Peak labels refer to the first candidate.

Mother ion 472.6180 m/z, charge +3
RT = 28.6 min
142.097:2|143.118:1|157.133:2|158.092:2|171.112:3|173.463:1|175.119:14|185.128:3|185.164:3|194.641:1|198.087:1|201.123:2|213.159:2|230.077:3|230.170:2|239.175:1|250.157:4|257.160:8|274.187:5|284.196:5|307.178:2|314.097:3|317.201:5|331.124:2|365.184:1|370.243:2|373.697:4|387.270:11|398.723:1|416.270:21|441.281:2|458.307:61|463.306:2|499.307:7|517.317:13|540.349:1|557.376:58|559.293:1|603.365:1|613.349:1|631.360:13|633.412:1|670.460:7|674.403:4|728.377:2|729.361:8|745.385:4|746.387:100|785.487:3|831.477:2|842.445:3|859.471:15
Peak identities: {"175.119": "y1", "274.187": "y2", "387.270": "y3", "458.307": "y4", "557.376": "y5", "670.460": "y6", "785.487": "y7", "317.201": "b1", "416.270": "b2", "517.317": "b3", "631.360": "b4", "746.387": "b5", "859.471": "b6", "158.092": "y1-NH3", "257.160": "y2-NH3", "370.243": "y3-NH3", "441.281": "y4-NH3", "540.349": "y5-NH3", "499.307": "b3-H2O", "613.349": "b4-H2O", "728.377": "b5-H2O", "729.361": "b5-NH3", "842.445": "b6-NH3", "603.365": "a4", "831.477": "a6", "143.118": "int(VA-CO)", "157.133": "int(AL-CO)", "171.112": "int(VA)", "185.128": "int(AL)", "185.164": "int(LV-CO)", "201.123": "int(VT)", "213.159": "int(LV)", "230.077": "int(ND)", "284.196": "int(LVA)", "331.124": "int(TND)", "230.170": "cleaved tag"}
Assignment: (tmt)-SVTNDLVALVR
Match confidence: high, 99%
Calculated monoisotopic mass: 1414.8347 Da | Precursor error: -1.8 ppm | Bond coverage: 10 of 10 | From protein: AB hydrolase-1 domain-containing protein (CTHT_0024670, G0S5L4) | Species: Chaetomium thermophilum | Residues whose order the peaks leave open: none

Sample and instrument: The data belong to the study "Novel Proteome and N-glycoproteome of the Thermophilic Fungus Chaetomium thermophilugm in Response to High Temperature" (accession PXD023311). Taxon: Thermochaetoides thermophila. Conditions of this sample: strain: CGMCC 3.17990; material: mycelium; medium: CCM medium; time: 3 days growth; temperature: 30, 50 and 55 °C mixed in one TMT set; fraction: 15. Protein digestion was performed with trypsin. Instrument: Q Exactive Plus (fragmentation by HCD).